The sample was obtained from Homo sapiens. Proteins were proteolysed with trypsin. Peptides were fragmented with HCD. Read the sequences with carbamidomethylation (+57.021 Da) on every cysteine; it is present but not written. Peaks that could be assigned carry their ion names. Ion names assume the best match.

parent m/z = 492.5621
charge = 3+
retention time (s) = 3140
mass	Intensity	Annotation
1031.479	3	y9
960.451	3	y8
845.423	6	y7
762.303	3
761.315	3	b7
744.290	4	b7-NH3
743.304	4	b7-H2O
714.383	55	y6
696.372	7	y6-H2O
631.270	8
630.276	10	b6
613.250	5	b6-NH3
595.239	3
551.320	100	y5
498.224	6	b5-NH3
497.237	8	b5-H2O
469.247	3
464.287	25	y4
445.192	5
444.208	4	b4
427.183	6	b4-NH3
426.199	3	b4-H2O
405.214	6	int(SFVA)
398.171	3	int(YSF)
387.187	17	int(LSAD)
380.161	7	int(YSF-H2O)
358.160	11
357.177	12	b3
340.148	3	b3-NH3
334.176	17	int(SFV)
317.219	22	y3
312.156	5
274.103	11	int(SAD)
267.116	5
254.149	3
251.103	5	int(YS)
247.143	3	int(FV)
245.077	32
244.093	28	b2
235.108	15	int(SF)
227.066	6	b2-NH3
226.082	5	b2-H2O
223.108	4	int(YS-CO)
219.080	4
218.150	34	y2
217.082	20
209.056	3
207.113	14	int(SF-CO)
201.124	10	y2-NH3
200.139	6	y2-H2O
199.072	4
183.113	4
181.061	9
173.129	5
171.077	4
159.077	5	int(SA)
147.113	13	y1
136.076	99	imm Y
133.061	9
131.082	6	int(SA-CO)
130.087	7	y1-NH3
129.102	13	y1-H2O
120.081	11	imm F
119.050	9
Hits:
1) DQLSADMYSFVAK at M+1: likely, 70%
2) DQ[+0.9840]LSADMYSFVAK: long shot, 20%
The 1 Da shift has two readings: isotope or deamidation.
Protein: Rho GTPase-activating protein 44 (ARHGAP44, Q17R89) | Taxon: Homo sapiens | Neutral mass: 1474.664 Da (M+1 peak)